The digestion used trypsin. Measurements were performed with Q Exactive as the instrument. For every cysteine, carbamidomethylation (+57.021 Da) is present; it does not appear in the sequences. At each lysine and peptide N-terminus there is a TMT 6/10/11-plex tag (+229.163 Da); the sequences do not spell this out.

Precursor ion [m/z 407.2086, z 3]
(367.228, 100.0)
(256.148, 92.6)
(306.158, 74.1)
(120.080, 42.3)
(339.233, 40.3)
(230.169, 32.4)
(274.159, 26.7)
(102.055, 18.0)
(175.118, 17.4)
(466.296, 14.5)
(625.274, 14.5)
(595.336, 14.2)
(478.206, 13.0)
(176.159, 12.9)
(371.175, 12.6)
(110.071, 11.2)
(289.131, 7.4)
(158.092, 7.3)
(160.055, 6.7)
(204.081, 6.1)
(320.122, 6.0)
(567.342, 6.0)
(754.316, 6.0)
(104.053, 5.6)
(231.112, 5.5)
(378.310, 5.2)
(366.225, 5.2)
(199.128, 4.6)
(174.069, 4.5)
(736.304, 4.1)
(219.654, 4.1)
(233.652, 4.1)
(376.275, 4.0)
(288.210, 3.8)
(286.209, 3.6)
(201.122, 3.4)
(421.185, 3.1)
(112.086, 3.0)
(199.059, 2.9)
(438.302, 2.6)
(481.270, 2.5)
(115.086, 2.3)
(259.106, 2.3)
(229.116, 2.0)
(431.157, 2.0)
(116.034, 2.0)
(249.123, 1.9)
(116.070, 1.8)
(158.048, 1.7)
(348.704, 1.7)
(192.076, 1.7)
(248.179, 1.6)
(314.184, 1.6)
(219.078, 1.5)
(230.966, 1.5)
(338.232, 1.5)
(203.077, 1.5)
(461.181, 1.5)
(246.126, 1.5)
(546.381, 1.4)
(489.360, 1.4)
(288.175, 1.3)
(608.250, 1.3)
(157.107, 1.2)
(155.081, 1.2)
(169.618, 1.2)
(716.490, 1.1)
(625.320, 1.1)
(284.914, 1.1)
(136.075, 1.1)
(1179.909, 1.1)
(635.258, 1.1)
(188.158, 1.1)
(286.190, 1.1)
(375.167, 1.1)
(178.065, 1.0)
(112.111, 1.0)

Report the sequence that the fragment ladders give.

Precursor m/z 407.2086 at 3+ works out to 1218.604 Da neutral mass.

We read the y series from the C-terminus, starting from water plus a proton (19.018):
y1 175.118: +156.100 = R
y2 306.158: +131.040 = M
y3 421.185: +115.027 = D
y4 478.206: +57.021 = G
y5 625.274: +147.068 = F
y6 754.316: +129.042 = E
Gap from the last y ion to MH+: 465.30 = possibly H + V, after taking off the terminal +229.16 (order not shown)

Reading the b ions from the N-terminus, with a proton (1.007) as the start:
b1 367.228: +366.221 = H with the terminal +229.16
b2 466.296: +99.068 = V
b3 595.336: +129.040 = E

This spectrum was matched to HVEFGDMR, which has a computed mass of 1218.602 Da.

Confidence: 0.99
Fragment ions: 102.055 imm E | 104.053 imm M | 110.071 imm H | 112.086 imm R-NH3 | 120.080 imm F | 157.107 y1-H2O | 158.092 y1-NH3 | 175.118 y1 | 201.122 VE-CO internal | 229.116 VE internal | 230.169 tag ion | 233.652 b2^2+ | 289.131 y2-NH3 | 306.158 y2 | 320.122 FGD internal | 339.233 a1 | 367.228 b1 | 421.185 y3 | 438.302 a2 | 461.181 y4-NH3 | 466.296 b2 | 478.206 y4 | 567.342 a3 | 595.336 b3 | 608.250 y5-NH3 | 625.274 y5 | 736.304 y6-H2O | 754.316 y6